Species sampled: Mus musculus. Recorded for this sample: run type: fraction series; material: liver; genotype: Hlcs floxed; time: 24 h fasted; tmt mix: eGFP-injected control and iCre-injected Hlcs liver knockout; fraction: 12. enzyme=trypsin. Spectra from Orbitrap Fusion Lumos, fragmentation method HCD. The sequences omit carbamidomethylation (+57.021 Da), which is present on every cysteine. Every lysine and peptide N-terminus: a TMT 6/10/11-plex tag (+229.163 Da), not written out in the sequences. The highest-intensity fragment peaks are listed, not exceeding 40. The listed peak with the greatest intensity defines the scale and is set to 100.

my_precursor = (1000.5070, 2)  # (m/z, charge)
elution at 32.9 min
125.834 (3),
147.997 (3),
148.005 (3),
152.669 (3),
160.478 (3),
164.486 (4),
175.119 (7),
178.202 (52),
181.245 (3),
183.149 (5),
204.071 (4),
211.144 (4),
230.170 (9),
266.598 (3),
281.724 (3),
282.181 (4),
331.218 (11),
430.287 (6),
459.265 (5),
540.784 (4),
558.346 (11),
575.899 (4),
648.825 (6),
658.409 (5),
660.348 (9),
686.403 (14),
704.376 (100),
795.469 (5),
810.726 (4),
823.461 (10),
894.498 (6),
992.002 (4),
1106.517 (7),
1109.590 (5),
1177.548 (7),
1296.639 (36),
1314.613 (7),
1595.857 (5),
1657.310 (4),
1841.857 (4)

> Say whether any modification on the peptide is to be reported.
No, there is none to report.

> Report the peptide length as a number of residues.
16 residues in total.

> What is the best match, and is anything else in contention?
TVQQHAGETDPVTTMR
Reliability: 0.99

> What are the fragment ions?
- 175.119: y1
- 230.170: cleaved tag
- 331.218: b1
- 430.287: b2
- 540.784: b8 2+
- 558.346: b3
- 648.825: b10 2+
- 658.409: a4
- 686.403: b4
- 704.376: y6
- 795.469: a5
- 823.461: b5
- 894.498: b6
- 992.002: prec-NH3 2+
- 1106.517: y10
- 1177.548: y11
- 1296.639: b10
- 1314.613: y12

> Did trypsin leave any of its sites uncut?
None.

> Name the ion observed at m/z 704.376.
The peak at m/z 704.376 comes from y6, that is, the last 6 residues (PVTTMR), charge 1+.

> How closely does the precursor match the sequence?
Taking 1000.5071 as the calculated m/z, the error equals -0.1 ppm.